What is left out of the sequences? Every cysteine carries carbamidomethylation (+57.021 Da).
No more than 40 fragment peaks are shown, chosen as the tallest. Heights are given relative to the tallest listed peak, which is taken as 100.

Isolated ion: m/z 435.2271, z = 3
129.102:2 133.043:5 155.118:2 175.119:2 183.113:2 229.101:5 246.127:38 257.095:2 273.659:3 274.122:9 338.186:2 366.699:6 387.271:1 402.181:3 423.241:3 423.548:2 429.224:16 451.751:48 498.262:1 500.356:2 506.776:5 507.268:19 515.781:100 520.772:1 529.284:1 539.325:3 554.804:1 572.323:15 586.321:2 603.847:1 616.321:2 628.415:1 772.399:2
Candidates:
#1 CLQGLWGRASR (confident)
Chemical formula: C55H90N20O15S
Annotated peaks:
a1	133.043
y1	175.119
a2	246.127
y5 2+	273.659
b2	274.122
y6 2+	366.699
b3	402.181
y7 2+	423.241
precursor-H2O 3+	429.224
y8 2+	451.751
y9-H2O 2+	506.776
y9-NH3 2+	507.268
y9 2+	515.781
y5-NH3	529.284
y10 2+	572.323

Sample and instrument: The sample: run type: standard. Peptide fragmentation: HCD. No biological sample was used; the peptides were synthesised.